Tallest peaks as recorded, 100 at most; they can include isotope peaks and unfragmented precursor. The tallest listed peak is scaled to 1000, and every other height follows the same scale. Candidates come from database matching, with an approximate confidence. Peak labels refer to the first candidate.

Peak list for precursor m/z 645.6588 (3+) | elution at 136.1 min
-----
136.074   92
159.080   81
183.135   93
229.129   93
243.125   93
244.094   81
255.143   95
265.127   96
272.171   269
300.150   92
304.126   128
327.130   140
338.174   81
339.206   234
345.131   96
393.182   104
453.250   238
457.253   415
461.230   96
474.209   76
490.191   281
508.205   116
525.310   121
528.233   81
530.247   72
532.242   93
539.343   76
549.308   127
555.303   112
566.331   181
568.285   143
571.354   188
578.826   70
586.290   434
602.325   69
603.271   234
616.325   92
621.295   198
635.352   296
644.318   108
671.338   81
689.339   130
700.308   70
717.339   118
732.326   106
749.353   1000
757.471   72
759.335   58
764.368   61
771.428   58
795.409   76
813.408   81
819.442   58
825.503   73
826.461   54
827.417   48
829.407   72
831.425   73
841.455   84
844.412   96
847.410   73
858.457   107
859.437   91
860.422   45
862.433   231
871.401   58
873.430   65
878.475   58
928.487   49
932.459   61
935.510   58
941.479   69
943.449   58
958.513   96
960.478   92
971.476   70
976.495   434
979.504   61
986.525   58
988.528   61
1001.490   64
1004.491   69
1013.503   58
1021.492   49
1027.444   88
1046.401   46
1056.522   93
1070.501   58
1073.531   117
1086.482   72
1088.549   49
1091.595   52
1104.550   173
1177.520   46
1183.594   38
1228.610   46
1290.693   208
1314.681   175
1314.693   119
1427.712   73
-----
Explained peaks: Y immonium at 136.07, y4²⁺ at 229.13, b3 at 244.09, y2-NH3 at 255.14, y2 at 272.17, b4-H2O at 327.13, int(PLQN) at 453.25, y4 at 457.25, b5-H2O at 490.19, b5 at 508.21, int(PLQNL) at 566.33, y5-H2O at 568.29, y5 at 586.29, b6-H2O at 603.27, b6 at 621.30, y6-NH3 at 732.33, y6 at 749.35, b8-H2O at 813.41, b8 at 831.43, y7 at 862.43, b9-H2O at 941.48, y8 at 976.50, b10-NH3 at 1056.52, b10 at 1073.53, y9 at 1104.55, y11 at 1314.68
Peptide call: DAGTYIPLQNLYEGQPR
Chance of being right: 0.99
Modified residues: none; Precursor error: +0.6 ppm; Intensity explained: 47%; Precursor neutral mass: 1933.955 Da; Order not shown by the fragments: D1-G3, T4-Y5, P7-L8, G14-Q15, P16-R17

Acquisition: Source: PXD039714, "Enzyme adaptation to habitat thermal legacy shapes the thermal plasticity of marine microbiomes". Recorded for this sample: organism: marine sediment microbial community; material: marine sediment proteome. The digesting enzyme was trypsin. Acquisition instrument: TripleTOF 5600.